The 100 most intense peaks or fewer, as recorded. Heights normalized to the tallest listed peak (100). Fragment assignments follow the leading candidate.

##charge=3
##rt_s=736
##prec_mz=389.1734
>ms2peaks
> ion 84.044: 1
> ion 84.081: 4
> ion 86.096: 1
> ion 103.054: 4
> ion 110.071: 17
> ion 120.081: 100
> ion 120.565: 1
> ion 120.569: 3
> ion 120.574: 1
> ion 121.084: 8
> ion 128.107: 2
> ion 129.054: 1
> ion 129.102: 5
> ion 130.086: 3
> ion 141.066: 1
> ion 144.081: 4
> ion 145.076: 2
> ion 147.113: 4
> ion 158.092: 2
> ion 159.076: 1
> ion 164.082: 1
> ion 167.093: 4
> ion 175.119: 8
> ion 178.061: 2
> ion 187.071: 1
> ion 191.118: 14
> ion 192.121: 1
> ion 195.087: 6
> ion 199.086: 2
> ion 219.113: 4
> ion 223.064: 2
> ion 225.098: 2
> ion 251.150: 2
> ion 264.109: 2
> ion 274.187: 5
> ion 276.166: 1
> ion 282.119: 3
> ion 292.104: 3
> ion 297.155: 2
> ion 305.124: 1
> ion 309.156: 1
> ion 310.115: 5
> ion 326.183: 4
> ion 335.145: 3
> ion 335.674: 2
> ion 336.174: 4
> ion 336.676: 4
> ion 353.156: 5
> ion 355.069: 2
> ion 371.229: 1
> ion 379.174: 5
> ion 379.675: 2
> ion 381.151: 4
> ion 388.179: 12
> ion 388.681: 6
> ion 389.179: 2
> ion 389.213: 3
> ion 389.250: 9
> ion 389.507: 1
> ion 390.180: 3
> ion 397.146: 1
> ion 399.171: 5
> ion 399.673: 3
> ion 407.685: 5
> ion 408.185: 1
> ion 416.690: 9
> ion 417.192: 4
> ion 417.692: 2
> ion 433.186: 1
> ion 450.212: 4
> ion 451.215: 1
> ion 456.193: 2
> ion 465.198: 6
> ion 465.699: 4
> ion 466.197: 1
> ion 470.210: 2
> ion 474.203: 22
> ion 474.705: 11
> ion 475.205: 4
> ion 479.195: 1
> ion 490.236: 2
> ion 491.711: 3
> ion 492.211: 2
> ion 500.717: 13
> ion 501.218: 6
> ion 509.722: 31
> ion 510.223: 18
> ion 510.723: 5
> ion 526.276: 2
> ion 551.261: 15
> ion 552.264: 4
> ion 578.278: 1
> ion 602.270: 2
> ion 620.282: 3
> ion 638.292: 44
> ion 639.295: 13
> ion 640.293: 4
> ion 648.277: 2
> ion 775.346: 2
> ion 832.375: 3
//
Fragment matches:
imm(H)	110.071
imm(F)	120.081
y1-NH3	158.092
int(AD-CO)	159.076
int(GH-CO)	167.093
y1	175.119
int(AD)	187.071
a2	191.118
a2 M+1	192.121
int(GH)	195.087
b2	219.113
int(HS)	225.098
int(GHS-H2O)	264.109
y2	276.166
int(GHS)	282.119
int(DGH)	310.115
y6-H2O++	379.174
y6-H2O++ M+1	379.675
int(ADGH)	381.151
int(DGHS)	397.146
y7-H2O++	407.685
y7-H2O++ M+1	408.185
y7++	416.690
y7++ M+1	417.192
y7++ M+2	417.692
y3-NH3	433.186
y3	450.212
y3 M+1	451.215
y8-H2O++	465.198
y8-H2O++ M+1	465.699
y8-H2O++ M+2	466.197
y8++	474.203
y8++ M+1	474.705
y8++ M+2	475.205
y9-H2O++	500.717
y9-H2O++ M+1	501.218
y9++	509.722
y9++ M+1	510.223
y9++ M+2	510.723
y4	551.261
y4 M+1	552.264
y5-H2O	620.282
y5	638.292
y5 M+1	639.295
y5 M+2	640.293
y6	775.346
y7	832.375
Likeliest peptide: FADGHSTC[Propionamide]TR, probability 90%
PTMs: propionamide on C8; Formula: C47H72N16O17S; Calculated monoisotopic mass: 1164.4982 Da; Precursor mass error: +0.1 ppm; Explained intensity: 73%; Cleavages seen: 9 of 9; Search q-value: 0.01; Protein: Mitotic chromosome and X-chromosome-associated protein mix-1 (mix-1, Q09591); Organism: Caenorhabditis elegans; Precursor neutral mass: 1164.498 Da; Stretches of unproven order: none

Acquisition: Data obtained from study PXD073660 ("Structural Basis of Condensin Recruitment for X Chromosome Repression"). The biological source of the sample is Caenorhabditis elegans. Sample conditions: treatment: BS3 cross-linking; dose: 0.5 mM BS3; extract: in-gel trypsin digest of cross-linked bands. Digest: trypsin. For these measurements the instrument was Orbitrap Ascend.